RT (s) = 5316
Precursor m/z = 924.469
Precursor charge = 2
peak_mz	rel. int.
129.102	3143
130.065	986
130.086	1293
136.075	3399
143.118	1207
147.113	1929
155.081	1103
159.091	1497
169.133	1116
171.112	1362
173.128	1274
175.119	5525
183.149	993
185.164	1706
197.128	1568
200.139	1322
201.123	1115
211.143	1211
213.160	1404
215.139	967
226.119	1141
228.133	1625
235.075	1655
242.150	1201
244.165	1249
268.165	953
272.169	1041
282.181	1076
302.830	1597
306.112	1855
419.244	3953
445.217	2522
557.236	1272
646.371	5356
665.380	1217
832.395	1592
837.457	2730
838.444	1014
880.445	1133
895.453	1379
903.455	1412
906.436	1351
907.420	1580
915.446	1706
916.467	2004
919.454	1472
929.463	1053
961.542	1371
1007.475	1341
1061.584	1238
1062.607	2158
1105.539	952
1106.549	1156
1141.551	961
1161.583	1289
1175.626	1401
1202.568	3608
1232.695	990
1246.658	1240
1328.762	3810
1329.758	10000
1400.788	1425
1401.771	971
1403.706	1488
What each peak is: y1 at 175.119 | b3 at 445.217 | b4-NH3 at 557.236 | y6 at 646.371 | p-H2O^2 at 915.446 | y9 at 919.454 | b7 at 929.463 | y11 at 1161.583 | b10 at 1202.568 | y13 at 1403.706
Top candidate: [Delta:H(2)C(2)]-RFDEILEASDGIMVAR (0.35) or anything else (0.65)

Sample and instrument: The material is from Mus musculus. The sample: strain: C57BL/6; material: jejunum enterocytes. The peptides result from digestion with trypsin. Dissociation method: HCD.